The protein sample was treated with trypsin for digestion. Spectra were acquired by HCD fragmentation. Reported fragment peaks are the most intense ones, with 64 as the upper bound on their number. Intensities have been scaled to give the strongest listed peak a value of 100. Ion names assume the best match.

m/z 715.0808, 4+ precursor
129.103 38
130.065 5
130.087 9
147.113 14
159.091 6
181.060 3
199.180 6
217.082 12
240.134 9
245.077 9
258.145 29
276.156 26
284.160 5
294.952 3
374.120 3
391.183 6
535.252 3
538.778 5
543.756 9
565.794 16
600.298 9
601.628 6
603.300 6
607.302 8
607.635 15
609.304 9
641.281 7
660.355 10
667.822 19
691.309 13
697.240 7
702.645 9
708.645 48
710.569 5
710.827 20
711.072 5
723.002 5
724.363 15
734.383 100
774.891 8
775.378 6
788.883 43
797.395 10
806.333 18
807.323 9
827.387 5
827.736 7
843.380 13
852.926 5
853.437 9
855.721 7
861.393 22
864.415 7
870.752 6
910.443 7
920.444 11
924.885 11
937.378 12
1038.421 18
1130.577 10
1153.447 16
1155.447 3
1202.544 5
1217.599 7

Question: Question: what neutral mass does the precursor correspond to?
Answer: M = (m/z − 1.00728) × 4 = 2856.294 Da.

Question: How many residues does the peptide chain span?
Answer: It has 23 residues.

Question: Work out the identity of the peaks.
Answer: y1+ 147.113, y2+ 276.156, y3+ 391.183, y5+ 691.309, y6+ 806.333, y7+ 937.378, y8+ 1038.421, y9+ 1153.447, y10++ 641.281, y17+++ 708.645, b6+ 734.383, b9++ 538.778, b10++ 603.300, b11++ 667.822, b12++ 724.363, b13++ 788.883, b14++ 852.926, b15++ 910.443, b15+++ 607.302, b18+++ 723.002, b21+++ 861.393, y1-H2O+ 129.103, y1-NH3+ 130.087, y2-H2O+ 258.145, precursor-H2O++++ 710.569, precursor-NH3++++ 710.827, int(DT) 217.082, int(DE) 245.077, int(DEE) 374.120, Imm-W 159.091, b15+++ isotope 607.635, precursor-NH3++++ isotope 711.072

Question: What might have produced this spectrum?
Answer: RSVYIDARDEELEKDTMDNWDEK (99%)

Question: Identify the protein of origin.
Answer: Zinc finger CCCH domain-containing protein 15 (ZC3H15, Q8WU90), residues 134 to 156.

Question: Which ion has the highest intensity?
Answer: It is b6+ at m/z 734.383: the first 6 residues (RSVYID), charge 1+.